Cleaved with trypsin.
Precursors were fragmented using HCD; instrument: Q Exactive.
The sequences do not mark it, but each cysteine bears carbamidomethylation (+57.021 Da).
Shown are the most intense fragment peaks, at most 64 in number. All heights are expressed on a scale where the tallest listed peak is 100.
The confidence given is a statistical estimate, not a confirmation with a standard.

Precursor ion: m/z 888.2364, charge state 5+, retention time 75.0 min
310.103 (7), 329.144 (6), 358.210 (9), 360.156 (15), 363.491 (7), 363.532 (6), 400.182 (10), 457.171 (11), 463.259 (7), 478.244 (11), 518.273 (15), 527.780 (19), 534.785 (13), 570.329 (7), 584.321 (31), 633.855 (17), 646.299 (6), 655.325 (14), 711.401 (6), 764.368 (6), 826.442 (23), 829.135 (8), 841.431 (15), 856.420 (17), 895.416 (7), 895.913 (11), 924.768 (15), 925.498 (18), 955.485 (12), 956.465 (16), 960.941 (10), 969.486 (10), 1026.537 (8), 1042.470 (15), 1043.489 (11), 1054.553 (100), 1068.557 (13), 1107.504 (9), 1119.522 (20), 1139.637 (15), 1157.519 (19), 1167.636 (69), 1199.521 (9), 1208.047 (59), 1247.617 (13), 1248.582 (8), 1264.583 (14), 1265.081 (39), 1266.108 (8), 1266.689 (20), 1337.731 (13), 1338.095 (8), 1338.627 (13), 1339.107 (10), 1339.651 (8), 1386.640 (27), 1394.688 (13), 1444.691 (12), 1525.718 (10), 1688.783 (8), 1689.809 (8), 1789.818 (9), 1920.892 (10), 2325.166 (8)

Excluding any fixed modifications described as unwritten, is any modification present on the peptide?
Modifications to report: none.

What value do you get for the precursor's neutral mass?
The value is 4436.146 Da, the product of (m/z − 1.00728) and 5.

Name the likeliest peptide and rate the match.
VVLQRDDVELVAVNDPFITTEYMTYMFKYDSVHGQWK (confidence 0.99)

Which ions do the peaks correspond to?
518.27 (y(4)); 655.33 (y(5)); 841.43 (y(7)); 956.47 (y(8)); 1119.52 (y(9)); 1247.62 (y(10)); 1394.69 (y(11)); 1525.72 (y(12)); 1688.78 (y(13)); 1789.82 (y(14)); 895.42 (y(14)^2); 1920.89 (y(15)); 960.94 (y(15)^2); 1042.47 (y(16)^2); 1157.52 (y(18)^2); 1208.05 (y(19)^2); 1264.58 (y(20)^2); 1338.10 (y(21)^2); 1386.64 (y(22)^2); 924.77 (y(22)^3); 711.40 (b(6)); 826.44 (b(7)); 925.50 (b(8)); 463.26 (b(8)^2); 1054.55 (b(9)); 527.78 (b(9)^2); 1167.64 (b(10)); 584.32 (b(10)^2); 1266.69 (b(11)); 633.86 (b(11)^2); 1337.73 (b(12)); 1199.52 (y(19)-17^2); 1139.64 (a(10)); 329.14 (int. VND); 358.21 (int. PFI); 360.16 (int. DPF); 400.18 (int. AVND); 895.91 (y(14)^2 isotope); 1265.08 (y(20)^2 isotope)

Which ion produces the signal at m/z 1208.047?
At m/z 1208.047 the ion is y(19)^2, which denotes the last 19 residues (TTEYMTYMFKYDSVHGQWK), charge 2+.